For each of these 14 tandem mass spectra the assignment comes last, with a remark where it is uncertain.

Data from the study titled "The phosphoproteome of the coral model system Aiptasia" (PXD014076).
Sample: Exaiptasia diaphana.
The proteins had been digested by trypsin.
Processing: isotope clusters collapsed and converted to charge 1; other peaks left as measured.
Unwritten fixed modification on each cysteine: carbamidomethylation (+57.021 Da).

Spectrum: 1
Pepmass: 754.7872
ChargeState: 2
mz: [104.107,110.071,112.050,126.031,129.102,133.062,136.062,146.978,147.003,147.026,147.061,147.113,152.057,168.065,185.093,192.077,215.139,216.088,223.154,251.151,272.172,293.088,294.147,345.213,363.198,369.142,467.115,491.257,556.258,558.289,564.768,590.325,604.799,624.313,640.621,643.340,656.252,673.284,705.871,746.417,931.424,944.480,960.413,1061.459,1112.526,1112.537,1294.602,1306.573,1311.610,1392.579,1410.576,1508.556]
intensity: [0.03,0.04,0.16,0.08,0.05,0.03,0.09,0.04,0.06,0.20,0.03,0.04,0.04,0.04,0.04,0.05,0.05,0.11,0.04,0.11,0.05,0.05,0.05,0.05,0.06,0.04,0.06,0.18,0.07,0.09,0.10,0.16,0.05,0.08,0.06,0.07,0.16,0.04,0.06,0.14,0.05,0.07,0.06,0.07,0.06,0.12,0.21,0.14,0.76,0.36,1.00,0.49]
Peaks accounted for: 363.198 (y3), 491.257 (y4), 590.325 (y5), 746.417 (y7), 185.093 (b2), 467.115 (b4), 944.480 (y9-H3PO4), 369.142 (b4-H3PO4), 1508.556 (precursor)
Peptide call: PSS[Phospho]DS[Phospho]EGVVQTSR
Assignment confidence: 0.80
Runners-up: PS[Phospho]SDS[Phospho]EGVVQTSR, probability 0.10
These differ only in where the modification sits.

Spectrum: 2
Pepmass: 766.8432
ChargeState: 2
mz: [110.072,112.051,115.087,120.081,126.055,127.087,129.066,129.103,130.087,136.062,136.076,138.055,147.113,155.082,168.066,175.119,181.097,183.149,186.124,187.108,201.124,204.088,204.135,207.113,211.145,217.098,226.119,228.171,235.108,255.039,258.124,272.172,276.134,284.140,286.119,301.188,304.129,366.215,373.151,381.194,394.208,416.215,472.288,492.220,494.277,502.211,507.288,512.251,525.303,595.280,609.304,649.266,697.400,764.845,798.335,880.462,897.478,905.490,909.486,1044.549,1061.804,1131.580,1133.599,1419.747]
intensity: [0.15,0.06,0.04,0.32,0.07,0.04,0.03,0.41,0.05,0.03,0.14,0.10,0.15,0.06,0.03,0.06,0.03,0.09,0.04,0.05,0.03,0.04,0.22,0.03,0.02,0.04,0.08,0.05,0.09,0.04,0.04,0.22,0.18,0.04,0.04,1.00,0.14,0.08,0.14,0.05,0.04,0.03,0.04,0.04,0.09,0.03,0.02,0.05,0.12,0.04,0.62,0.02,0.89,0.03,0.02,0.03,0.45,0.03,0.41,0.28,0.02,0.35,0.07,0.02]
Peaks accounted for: 175.119 (y1), 272.172 (y2), 472.288 (y4), 697.400 (y6), 897.478 (y8), 1044.549 (y9), 1131.580 (y10), 255.039 (b2), 304.129 (b3-H3PO4), 120.081 (imm(F))
Peptide call: S[Phospho]SFSFEAQPSLPR
Assignment confidence: 0.70
Runners-up: SS[Phospho]FSFEAQPSLPR, probability 0.30
These differ only in where the modification sits.

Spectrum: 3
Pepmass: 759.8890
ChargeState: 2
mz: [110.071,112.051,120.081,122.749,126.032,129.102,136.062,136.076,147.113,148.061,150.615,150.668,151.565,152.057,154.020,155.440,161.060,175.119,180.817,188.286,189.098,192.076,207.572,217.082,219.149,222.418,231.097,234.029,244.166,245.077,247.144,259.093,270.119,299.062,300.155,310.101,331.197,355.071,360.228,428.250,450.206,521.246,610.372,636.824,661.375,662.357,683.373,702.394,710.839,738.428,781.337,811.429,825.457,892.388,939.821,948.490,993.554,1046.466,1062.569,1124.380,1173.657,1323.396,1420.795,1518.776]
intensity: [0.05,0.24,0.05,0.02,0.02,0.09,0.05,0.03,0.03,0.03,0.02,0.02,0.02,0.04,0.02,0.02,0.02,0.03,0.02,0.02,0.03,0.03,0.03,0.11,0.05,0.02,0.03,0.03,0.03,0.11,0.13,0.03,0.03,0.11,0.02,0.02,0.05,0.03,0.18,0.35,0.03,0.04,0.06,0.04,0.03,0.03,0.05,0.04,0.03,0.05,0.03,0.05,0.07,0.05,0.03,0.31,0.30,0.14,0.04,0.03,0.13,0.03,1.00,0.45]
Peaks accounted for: 147.113 (y1), 331.197 (y3), 428.250 (y4), 1046.466 (y9), 636.824 (y11^2), 247.144 (b2), 360.228 (b3), 610.372 (b5), 738.428 (b6), 825.457 (b7), 129.102 (y1-H2O), 683.373 (y7-H3PO4), 811.429 (y8-H3PO4), 892.388 (y8-NH3), 948.490 (y9-H3PO4), 993.554 (b9-H3PO4), 219.149 (a2), 1518.776 (precursor), 110.071 (imm(H)), 120.081 (imm(F))
Peptide call: VFLLHQSVS[Phospho]PPSK
Assignment confidence: 0.98

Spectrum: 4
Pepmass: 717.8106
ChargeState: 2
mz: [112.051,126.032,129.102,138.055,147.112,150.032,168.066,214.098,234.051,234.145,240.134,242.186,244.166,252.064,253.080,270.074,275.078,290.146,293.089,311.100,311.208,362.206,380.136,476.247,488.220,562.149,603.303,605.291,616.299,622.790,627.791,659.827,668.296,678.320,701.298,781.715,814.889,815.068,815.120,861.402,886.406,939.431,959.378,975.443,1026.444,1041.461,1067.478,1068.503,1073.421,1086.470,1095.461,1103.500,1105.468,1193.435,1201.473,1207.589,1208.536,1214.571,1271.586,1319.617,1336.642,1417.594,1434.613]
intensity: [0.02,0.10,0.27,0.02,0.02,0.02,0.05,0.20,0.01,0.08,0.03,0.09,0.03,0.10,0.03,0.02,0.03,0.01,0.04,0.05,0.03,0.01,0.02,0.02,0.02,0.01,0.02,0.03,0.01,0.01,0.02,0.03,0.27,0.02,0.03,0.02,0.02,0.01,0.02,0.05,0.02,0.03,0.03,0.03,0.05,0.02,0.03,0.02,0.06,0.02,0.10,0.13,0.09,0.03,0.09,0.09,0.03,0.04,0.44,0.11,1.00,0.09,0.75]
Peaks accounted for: 234.145 (y2), 362.206 (y3), 476.247 (y4), 605.291 (y5), 1026.444 (y8), 1193.435 (y9), 242.186 (b2), 701.298 (b5), 959.378 (b7), 1073.421 (b8), 1201.473 (b9), 1095.461 (y9-H3PO4), 1208.536 (y10-H3PO4), 311.208 (b3-H3PO4), 861.402 (b7-H3PO4), 975.443 (b8-H3PO4), 488.220 (b8-H3PO4^2), 1103.500 (b9-H3PO4), 616.299 (b10-H3PO4^2), 1434.613 (precursor)
Peptide call: KLS[Phospho]YEEENQKS
Assignment confidence: 0.99

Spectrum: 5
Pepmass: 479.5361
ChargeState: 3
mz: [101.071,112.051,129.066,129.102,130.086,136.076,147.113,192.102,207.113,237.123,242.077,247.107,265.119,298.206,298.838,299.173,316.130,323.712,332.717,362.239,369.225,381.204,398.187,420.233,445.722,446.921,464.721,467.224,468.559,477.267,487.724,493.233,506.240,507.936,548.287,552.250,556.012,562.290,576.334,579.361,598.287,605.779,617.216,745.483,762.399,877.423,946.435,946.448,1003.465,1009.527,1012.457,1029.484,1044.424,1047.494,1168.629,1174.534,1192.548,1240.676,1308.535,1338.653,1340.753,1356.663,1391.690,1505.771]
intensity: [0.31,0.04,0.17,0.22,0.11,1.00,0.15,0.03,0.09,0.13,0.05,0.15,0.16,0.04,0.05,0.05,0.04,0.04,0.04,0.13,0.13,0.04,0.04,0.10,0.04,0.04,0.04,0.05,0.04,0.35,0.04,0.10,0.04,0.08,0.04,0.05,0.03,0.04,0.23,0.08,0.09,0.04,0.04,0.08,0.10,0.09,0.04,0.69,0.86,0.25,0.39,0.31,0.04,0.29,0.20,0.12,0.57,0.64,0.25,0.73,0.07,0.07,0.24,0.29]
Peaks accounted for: 147.113 (y1), 362.239 (y3), 477.267 (y4), 576.334 (y5), 762.399 (y7), 877.423 (y8), 1044.424 (y9), 1308.535 (y11), 129.066 (b2), 129.102 (y1-H2O), 130.086 (y1-NH3), 946.448 (y9-H3PO4), 1047.494 (y10-H3PO4), 605.779 (y11-H3PO4^2), 101.071 (a2), 136.076 (imm(Y))
Peptide call: GAYTS[Phospho]DGEVDSKK
Assignment confidence: 0.95

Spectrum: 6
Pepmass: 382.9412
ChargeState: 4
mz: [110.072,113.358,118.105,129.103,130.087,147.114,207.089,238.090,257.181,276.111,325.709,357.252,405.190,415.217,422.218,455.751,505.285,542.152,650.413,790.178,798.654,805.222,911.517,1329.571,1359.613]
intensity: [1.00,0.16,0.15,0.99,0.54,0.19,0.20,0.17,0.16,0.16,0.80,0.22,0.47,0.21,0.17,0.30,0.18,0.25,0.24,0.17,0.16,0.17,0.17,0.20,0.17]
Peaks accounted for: 147.114 (y1), 357.252 (y3), 257.181 (y4^2), 650.413 (y5), 325.709 (y5^2), 455.751 (y7^2), 505.285 (y8^2), 207.089 (b5^3), 129.103 (y1-H2O), 130.087 (y1-NH3), 422.218 (b4-H3PO4), 110.072 (imm(H))
Peptide call: KS[Phospho]SHVMEHRPLK
Assignment confidence: 0.55
Runners-up: KSS[Phospho]HVMEHRPLK, probability 0.45
These differ only in where the modification sits.

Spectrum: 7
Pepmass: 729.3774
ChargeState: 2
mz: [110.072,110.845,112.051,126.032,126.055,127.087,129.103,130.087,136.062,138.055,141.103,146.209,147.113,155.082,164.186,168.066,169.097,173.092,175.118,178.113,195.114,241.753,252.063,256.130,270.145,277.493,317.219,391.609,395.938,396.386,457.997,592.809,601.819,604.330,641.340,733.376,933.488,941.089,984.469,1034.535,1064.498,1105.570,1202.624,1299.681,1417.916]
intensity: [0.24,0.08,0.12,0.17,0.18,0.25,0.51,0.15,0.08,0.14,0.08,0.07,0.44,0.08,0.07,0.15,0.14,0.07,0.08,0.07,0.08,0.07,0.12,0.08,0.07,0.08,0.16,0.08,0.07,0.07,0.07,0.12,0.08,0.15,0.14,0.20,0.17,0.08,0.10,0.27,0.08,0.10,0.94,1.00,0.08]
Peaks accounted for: 147.113 (y1), 317.219 (y3), 604.330 (y6), 733.376 (y7), 933.488 (y9), 1034.535 (y10), 1105.570 (y11), 1202.624 (y12), 601.819 (y12^2), 1299.681 (y13), 256.130 (b3), 129.103 (y1-H2O), 130.087 (y1-NH3), 592.809 (y12-H2O^2), 641.340 (y13-H2O^2), 127.087 (internal GP-CO), 141.103 (internal PA-CO), 155.082 (internal GP), 169.097 (internal PA), 173.092 (internal AT), 195.114 (internal PP), 270.145 (internal PAT)
Peptide call: TGPPATSLETADAVK
Assignment confidence: 0.99

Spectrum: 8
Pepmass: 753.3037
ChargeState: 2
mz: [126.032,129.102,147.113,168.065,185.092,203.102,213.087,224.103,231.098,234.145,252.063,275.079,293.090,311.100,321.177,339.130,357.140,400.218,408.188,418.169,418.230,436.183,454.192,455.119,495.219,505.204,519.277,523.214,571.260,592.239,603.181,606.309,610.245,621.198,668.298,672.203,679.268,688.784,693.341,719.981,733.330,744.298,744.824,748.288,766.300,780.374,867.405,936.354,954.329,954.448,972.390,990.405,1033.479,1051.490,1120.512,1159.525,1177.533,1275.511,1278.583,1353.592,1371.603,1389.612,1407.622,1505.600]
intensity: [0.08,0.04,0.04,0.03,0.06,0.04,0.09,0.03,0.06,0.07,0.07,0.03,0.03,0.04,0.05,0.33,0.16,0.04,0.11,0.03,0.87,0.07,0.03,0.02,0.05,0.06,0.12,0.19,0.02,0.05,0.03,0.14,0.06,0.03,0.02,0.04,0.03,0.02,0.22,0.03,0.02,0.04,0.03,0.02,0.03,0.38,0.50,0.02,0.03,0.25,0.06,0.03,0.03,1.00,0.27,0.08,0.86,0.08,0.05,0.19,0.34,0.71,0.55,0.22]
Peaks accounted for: 147.113 (y1), 234.145 (y2), 321.177 (y3), 418.230 (y4), 519.277 (y5), 606.309 (y6), 693.341 (y7), 780.374 (y8), 867.405 (y9), 1051.490 (y11), 1275.511 (y13), 688.784 (y14^2), 231.098 (b2), 455.119 (b4), 129.102 (y1-H2O), 400.218 (y4-H2O), 1033.479 (y11-H2O), 1120.512 (y12-H3PO4), 1177.533 (y13-H3PO4), 1278.583 (y14-H3PO4), 213.087 (b2-H2O), 357.140 (b4-H3PO4), 454.192 (b5-H3PO4), 990.405 (b11-H3PO4), 203.102 (a2), 744.298 (precursor-H2O^2), 1505.600 (precursor), 185.092 (internal PS)
Peptide call: ETGS[Phospho]PSSSSSTPSSK
Assignment confidence: 0.99

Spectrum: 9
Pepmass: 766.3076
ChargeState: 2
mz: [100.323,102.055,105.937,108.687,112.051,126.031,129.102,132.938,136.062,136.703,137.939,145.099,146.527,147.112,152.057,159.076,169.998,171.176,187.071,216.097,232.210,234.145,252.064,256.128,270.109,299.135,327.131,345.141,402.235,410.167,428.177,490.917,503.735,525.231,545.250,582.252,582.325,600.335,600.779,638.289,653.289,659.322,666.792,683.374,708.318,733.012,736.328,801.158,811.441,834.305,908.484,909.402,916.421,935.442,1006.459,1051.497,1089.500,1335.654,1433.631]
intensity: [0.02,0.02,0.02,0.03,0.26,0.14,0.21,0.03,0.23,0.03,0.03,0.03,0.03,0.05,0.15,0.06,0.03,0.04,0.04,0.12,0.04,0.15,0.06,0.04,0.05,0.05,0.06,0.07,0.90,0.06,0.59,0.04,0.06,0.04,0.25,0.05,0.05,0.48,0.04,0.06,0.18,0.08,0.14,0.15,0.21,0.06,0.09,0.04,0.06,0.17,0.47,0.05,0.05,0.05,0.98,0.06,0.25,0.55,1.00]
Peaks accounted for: 147.112 (y1), 234.145 (y2), 402.235 (y4), 600.335 (y6), 909.402 (y9), 1006.459 (y10), 503.735 (y10^2), 159.076 (b2), 216.097 (b3), 345.141 (b4), 129.102 (y1-H2O), 582.325 (y6-H2O), 683.374 (y7-H3PO4), 908.484 (y10-H3PO4), 1089.500 (y11-H3PO4), 545.250 (y11-H3PO4^2), 638.289 (y13-H3PO4^2), 666.792 (y14-H3PO4^2), 327.131 (b4-H2O), 428.177 (b5-H3PO4), 525.231 (b6-H3PO4), 582.252 (b7-H3PO4), 653.289 (b8-H3PO4), 834.305 (b9-H3PO4), 187.071 (internal GE), 256.128 (internal PAS), 102.055 (imm(E))
Peptide call: TGGET[Phospho]PGAT[Phospho]PTPASK
Assignment confidence: 0.99

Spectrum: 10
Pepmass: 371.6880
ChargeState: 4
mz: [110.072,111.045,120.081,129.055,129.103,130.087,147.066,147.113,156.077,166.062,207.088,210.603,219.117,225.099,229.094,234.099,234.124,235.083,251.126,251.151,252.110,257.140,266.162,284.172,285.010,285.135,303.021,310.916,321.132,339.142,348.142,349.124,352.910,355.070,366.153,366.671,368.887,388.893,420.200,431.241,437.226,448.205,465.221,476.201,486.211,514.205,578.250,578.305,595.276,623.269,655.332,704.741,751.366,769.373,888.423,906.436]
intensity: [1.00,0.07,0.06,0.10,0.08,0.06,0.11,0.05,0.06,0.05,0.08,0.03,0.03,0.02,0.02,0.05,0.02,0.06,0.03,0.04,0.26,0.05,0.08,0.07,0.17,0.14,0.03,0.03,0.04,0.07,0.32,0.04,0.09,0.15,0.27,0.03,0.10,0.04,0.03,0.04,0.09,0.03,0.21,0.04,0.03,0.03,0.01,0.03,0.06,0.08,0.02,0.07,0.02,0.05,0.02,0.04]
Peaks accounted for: 147.113 (y1), 284.172 (y2), 431.241 (y3), 655.332 (y5), 219.117 (y5^3), 769.373 (y6), 906.436 (y7), 252.110 (b2), 366.153 (b3), 465.221 (b4), 578.305 (b5), 129.103 (y1-H2O), 130.087 (y1-NH3), 266.162 (y2-H2O), 751.366 (y6-H2O), 888.423 (y7-H2O), 234.099 (b2-H2O), 235.083 (b2-NH3), 348.142 (b3-H2O), 349.124 (b3-NH3), 437.226 (a4), 207.088 (internal SH-H2O), 225.099 (internal SH), 229.094 (internal NN), 251.151 (internal IH), 257.140 (internal HF-CO), 285.135 (internal HF), 321.132 (internal HNS-H2O), 339.142 (internal HNS), 476.201 (internal HNSH), 486.211 (internal NSHF), 110.072 (imm(H)), 120.081 (imm(F))
Peptide call: HNNVIHNSHFHK
Assignment confidence: 0.99

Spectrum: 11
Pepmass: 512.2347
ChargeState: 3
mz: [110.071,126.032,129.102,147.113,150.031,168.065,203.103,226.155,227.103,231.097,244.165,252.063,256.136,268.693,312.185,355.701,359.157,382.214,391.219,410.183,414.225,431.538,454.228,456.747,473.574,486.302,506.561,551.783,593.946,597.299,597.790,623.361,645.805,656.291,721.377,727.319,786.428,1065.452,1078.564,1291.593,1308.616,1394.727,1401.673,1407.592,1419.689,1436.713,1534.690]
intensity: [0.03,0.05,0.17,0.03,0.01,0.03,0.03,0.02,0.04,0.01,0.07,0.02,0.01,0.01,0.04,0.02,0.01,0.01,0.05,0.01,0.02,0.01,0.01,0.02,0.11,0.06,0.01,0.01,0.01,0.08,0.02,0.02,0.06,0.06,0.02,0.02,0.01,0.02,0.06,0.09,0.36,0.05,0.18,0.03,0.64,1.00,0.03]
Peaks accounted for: -
Peptide call: unassigned

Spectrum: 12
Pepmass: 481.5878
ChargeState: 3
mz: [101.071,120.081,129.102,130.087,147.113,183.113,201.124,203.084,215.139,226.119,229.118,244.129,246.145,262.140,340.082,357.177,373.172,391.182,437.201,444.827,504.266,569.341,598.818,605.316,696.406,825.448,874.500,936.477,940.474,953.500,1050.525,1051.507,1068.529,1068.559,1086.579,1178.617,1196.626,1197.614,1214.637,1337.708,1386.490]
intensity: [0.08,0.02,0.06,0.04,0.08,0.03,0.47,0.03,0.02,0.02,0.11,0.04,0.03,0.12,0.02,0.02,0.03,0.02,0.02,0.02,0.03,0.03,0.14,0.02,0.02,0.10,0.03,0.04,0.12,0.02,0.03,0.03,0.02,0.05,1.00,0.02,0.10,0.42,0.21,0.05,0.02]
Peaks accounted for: 147.113 (y1), 262.140 (y2), 391.182 (y3), 504.266 (y4), 605.316 (y5), 874.500 (y7), 1086.579 (y9), 1214.637 (y10), 229.118 (b2), 357.177 (b3), 129.102 (y1-H2O), 130.087 (y1-NH3), 244.129 (y2-H2O), 373.172 (y3-H2O), 1068.559 (y9-H2O), 1196.626 (y10-H2O), 1197.614 (y10-NH3), 598.818 (y10-H2O^2), 437.201 (b4-NH3), 201.124 (a2), 215.139 (internal LT), 226.119 (internal QP), 696.406 (internal PDRLTL), 101.071 (imm(Q))
Peptide call: DLQPDRLTLEDK
Assignment confidence: 0.99

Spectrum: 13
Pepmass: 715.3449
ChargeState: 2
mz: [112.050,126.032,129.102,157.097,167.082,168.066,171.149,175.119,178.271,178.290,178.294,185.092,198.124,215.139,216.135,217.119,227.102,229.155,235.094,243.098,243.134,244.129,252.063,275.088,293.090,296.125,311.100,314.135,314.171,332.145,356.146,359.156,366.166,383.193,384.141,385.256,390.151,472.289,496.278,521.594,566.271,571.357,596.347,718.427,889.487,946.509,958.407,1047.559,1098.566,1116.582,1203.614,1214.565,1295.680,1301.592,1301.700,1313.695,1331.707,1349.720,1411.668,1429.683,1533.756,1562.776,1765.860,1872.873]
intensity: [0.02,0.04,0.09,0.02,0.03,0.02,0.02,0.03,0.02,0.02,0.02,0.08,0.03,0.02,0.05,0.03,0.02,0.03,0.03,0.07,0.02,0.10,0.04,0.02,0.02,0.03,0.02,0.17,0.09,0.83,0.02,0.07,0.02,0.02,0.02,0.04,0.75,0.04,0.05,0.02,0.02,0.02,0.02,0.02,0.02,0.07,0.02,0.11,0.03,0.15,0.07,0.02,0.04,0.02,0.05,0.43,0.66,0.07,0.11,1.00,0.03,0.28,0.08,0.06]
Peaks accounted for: 175.119 (y1), 385.256 (y3), 472.289 (y4), 571.357 (y5), 718.427 (y6), 889.487 (y8), 946.509 (y9), 1047.559 (y10), 1214.565 (y11), 1301.592 (y12), 216.135 (b2), 958.407 (b9), 1116.582 (y11-H3PO4), 1203.614 (y12-H3PO4), 198.124 (b2-H2O), 1429.683 (precursor)
Peptide call: KSS[Phospho]TGGNFVSPLR
Assignment confidence: 0.85

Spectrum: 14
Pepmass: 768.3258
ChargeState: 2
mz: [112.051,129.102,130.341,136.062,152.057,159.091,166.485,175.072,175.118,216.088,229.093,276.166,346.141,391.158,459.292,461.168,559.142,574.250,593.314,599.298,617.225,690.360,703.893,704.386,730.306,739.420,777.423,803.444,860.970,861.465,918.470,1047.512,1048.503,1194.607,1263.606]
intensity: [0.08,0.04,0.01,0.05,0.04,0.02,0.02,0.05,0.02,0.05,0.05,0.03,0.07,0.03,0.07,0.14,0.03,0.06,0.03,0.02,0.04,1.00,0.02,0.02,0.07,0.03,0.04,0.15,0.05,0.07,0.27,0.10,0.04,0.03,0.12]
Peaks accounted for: 175.118 (y1), 276.166 (y2), 690.360 (y6), 803.444 (y7), 918.470 (y8), 1047.512 (y9), 175.072 (b2), 1263.606 (y11-H3PO4), 391.158 (b4-H3PO4), 559.142 (internal S[Phospho]FED)
Peptide call: SSS[Phospho]FEDIPSMVTR
Assignment confidence: 0.98